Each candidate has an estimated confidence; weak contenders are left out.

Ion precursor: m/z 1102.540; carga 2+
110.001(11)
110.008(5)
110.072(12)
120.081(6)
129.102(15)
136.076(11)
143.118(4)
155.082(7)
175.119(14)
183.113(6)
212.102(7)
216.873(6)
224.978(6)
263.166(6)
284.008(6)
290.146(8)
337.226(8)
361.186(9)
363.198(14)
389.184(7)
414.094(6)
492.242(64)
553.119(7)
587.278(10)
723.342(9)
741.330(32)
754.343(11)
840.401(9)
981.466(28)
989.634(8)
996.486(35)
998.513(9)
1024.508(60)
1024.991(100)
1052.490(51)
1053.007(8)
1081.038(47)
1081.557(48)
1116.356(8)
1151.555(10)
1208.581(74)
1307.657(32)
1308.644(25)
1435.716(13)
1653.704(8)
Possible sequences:
#1 (+43.01)-LPGYASHQVGVAGAVFDESTR (confident)
Chemical formula: C96H146N28O32; Monoisotopic mass: 2203.0658 Da; Matched intensity: 53%; Measured neutral mass: 2203.065 Da
Marked peaks: 110.072 immonium H, 120.081 immonium F, 129.102 a1, 136.076 immonium Y, 155.082 PG internal, 175.119 y1, 363.198 y3, 389.184 PGYA internal, 492.242 y4, 754.343 y6, 981.466 y9, 996.486 b9, 1024.508 y20++, 1052.490 y10, 1151.555 y11, 1208.581 y12, 1307.657 y13, 1435.716 y14

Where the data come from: Source species: Homo sapiens. Digestion was done with trypsin. The experiment used HCD for fragmentation.